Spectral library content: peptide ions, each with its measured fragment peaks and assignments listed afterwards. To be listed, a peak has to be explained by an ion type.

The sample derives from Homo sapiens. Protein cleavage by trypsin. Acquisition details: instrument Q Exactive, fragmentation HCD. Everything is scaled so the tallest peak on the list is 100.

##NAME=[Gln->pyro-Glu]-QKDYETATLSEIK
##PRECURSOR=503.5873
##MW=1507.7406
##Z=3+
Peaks
<peak mz="129.102" i="93"/> y1-H2O
<peak mz="130.086" i="46"/> y1-NH3
<peak mz="136.076" i="100"/> immonium Y
<peak mz="147.113" i="71"/> y1
<peak mz="240.134" i="20"/> b2
<peak mz="251.102" i="13"/> b4-NH3++
<peak mz="260.196" i="41"/> y2
<peak mz="312.155" i="14"/> LSE-H2O internal
<peak mz="330.166" i="14"/> LSE internal
<peak mz="337.150" i="11"/> b3-H2O
<peak mz="355.160" i="21"/> b3
<peak mz="476.271" i="60"/> y4
<peak mz="490.231" i="9"/> a4
<peak mz="518.224" i="21"/> b4
<peak mz="589.358" i="27"/> y5
<peak mz="647.263" i="9"/> b5
<peak mz="690.406" i="36"/> y6
<peak mz="730.303" i="13"/> b6-H2O
<peak mz="761.438" i="13"/> y7
Posterior probability: 0.99

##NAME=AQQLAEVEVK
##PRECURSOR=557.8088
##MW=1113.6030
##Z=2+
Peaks
<peak mz="84.045" i="24"/> immonium E-H2O
<peak mz="84.081" i="45"/> immonium K-NH3
<peak mz="86.097" i="100"/> immonium L/I
<peak mz="101.071" i="28"/> immonium Q
<peak mz="102.055" i="16"/> immonium E
<peak mz="129.102" i="54"/> y1-H2O
<peak mz="130.087" i="22"/> y1-NH3
<peak mz="147.113" i="37"/> y1
<peak mz="183.076" i="29"/> b2-NH3
<peak mz="200.103" i="46"/> b2
<peak mz="246.181" i="20"/> y2
<peak mz="300.157" i="6"/> AEV internal
<peak mz="311.136" i="7"/> b3-NH3
<peak mz="328.161" i="12"/> b3
<peak mz="357.212" i="6"/> y3-H2O
<peak mz="375.223" i="7"/> y3
<peak mz="474.294" i="10"/> y4
<peak mz="603.342" i="8"/> y5
<peak mz="674.373" i="21"/> y6
<peak mz="787.459" i="17"/> y7
<peak mz="898.496" i="11"/> y8-NH3
<peak mz="915.516" i="15"/> y8
Posterior probability: 0.99